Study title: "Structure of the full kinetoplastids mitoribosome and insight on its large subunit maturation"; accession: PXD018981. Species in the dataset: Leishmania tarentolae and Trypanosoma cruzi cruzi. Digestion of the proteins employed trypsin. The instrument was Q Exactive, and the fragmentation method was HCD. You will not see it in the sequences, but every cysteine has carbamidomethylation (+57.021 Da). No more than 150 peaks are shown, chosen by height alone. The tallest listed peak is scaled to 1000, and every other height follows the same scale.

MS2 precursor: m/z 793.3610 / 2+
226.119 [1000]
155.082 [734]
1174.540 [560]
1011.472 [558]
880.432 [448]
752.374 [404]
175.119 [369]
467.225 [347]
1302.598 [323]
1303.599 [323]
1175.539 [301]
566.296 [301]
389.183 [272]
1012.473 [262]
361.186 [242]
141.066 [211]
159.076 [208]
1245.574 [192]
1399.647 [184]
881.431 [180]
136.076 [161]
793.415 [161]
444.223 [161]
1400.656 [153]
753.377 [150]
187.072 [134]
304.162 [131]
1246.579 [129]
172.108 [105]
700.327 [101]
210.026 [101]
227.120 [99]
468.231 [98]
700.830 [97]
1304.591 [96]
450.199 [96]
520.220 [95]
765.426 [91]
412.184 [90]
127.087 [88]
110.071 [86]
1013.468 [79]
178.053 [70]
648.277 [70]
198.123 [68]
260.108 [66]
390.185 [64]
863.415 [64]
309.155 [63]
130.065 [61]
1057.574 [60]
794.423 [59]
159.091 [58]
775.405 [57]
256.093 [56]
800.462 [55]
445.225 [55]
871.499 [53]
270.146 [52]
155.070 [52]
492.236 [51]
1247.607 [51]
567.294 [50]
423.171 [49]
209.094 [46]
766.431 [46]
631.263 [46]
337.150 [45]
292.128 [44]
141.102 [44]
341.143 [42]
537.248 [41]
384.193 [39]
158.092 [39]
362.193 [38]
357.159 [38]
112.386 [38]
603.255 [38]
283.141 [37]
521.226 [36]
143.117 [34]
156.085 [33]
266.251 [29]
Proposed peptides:
- GEPGAYMQWVYER	very strong
PTMs: none; Chemical formula: C72H100N18O21S; Precursor error: +2.7 ppm; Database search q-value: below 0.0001; Protein match: Trichohyalin (LtaPh_2210000, A0A640KG94); Residues: 142-154
Labelled peaks: internal PG-CO = 127.087, immonium Y = 136.076, internal PG = 155.082, internal PG isotope = 156.085, y1-NH3 = 158.092, a2 = 159.076, immonium W = 159.091, y1 = 175.119, b2 = 187.072, internal PGA = 226.119, internal PGA isotope = 227.120, internal MQ = 260.108, internal GAY = 292.128, y2 = 304.162, b4 = 341.143, internal PGAY = 389.183, internal PGAY isotope = 390.185, b5 = 412.184, internal YMQ = 423.171, y3-NH3 = 450.199, y3 = 467.225, y3 isotope = 468.231, internal PGAYM = 520.220, internal PGAYM isotope = 521.226, y4 = 566.296, y4 isotope = 567.294, y11^2+ = 700.327, y11^2+ isotope = 700.830, y5 = 752.374, y5 isotope = 753.377, y6 = 880.432, y6 isotope = 881.431, y7 = 1011.472, y7 isotope = 1012.473, y7 2nd isotope = 1013.468, y8 = 1174.540, y8 isotope = 1175.539, y9 = 1245.574, y9 isotope = 1246.579, y10 = 1302.598, y10 isotope = 1303.599, y10 2nd isotope = 1304.591, y11 = 1399.647, y11 isotope = 1400.656